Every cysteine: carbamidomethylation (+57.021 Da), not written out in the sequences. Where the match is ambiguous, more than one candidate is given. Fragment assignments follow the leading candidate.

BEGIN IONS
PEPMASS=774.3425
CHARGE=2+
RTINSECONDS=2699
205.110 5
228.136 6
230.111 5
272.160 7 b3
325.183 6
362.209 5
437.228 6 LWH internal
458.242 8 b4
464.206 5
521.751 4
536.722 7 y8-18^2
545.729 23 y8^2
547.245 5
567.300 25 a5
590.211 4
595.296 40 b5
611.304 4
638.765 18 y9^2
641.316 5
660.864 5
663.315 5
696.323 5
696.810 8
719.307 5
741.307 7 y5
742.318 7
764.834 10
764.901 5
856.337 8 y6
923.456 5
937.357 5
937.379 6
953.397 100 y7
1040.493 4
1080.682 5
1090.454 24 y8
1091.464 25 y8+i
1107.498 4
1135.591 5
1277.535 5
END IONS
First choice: SALWHPDCFVCR (confidence 0.90)
Modifications: only the fixed ones; Elemental formula: C68H98N20O18S2; Precursor mass error: -6.8 ppm; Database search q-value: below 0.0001; Organism: Homo sapiens; Neutral mass: 1546.670 Da; Order taken from the database: S1-L3, C8-R12

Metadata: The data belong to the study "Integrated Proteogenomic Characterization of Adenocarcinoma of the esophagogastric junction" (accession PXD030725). Species of origin: Homo sapiens. Sample conditions: material: esophagogastric junction tissue. The peptides come from proteins digested with trypsin. The instrument used was autoflex.